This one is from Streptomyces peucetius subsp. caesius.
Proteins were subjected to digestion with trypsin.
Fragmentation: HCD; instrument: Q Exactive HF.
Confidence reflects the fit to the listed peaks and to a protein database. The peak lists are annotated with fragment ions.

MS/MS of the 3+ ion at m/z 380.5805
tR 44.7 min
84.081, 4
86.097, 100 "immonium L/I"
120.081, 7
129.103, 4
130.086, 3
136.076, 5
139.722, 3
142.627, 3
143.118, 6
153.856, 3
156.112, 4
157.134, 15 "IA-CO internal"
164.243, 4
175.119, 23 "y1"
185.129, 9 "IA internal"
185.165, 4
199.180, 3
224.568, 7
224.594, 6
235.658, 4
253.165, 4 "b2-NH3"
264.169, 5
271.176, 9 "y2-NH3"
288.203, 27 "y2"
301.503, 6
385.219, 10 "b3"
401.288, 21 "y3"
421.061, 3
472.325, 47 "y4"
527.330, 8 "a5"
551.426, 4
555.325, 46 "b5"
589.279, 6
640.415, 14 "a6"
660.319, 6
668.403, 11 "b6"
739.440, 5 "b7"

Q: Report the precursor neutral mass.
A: It is 1138.720 Da, since (m/z − 1.00728) × 3 gives that value.

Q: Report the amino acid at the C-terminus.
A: Arginine, R.

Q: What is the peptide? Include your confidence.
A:
1. LRDIGIAIIR (99%)

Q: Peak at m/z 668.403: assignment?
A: For m/z 668.403, the assignment is b6: the first 6 residues (LRDIGI), charge 1+.

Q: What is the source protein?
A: Carbamoyl phosphate synthase large chain (carB, A0ABY6I2E7), residues 270 to 279.

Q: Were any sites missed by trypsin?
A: Uncut after R2; total 1.

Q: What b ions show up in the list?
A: b3, b5, b6 and b7.